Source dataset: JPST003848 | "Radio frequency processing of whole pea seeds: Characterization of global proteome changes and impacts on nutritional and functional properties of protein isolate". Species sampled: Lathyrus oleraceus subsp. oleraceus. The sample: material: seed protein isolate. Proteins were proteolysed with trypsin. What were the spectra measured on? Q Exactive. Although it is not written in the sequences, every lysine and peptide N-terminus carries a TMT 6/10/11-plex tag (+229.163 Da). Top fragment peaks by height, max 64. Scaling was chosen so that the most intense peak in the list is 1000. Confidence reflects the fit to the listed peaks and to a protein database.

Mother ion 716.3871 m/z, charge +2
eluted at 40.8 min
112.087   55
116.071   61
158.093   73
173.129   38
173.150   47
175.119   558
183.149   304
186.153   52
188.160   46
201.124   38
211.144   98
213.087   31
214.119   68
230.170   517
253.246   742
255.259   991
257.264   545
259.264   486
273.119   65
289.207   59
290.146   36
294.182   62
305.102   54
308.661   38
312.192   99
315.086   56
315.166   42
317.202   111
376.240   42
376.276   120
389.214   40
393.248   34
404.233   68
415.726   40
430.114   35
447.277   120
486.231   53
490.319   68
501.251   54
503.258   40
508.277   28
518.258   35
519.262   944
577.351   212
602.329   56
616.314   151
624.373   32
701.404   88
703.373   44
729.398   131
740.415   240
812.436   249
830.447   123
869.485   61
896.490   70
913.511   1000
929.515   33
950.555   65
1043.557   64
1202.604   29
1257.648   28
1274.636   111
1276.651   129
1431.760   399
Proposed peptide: SSDPITVNVDR
Confidence in the match: very strong, 99%
Modifications: only the fixed ones
Molecular formula: C57[13C]4H103N16[15N]O22
Calculated monoisotopic mass: 1430.7568 Da
Intensity explained: 52%
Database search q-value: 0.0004
Protein: Protein disulfide-isomerase (KIW84_076133, A0A9D4VVN5)
Residues: 523-533
Measured neutral mass: 1430.760 Da
Order not shown by the fragments: none
Annotated peaks: {"913.511": "y8", "519.262": "b3", "175.119": "y1", "230.170": "whole tag", "1431.760": "parent", "812.436": "b6-H2O", "616.314": "b4", "729.398": "b5", "830.447": "b6", "317.202": "b1", "312.192": "internal PIT", "701.404": "a5", "158.093": "y1-NH3", "896.490": "y8-NH3", "404.233": "b2", "273.119": "y2-NH3", "1043.557": "b8", "294.182": "internal PIT-H2O", "289.207": "a1", "602.329": "y5", "112.087": "R-NH3 immonium", "501.251": "b3-H2O", "486.231": "y4-NH3", "703.373": "y6", "376.240": "a2", "315.166": "internal TVN", "503.258": "y4", "389.214": "y3", "290.146": "y2", "929.515": "b7", "624.373": "internal PITVNV", "1257.648": "b10"}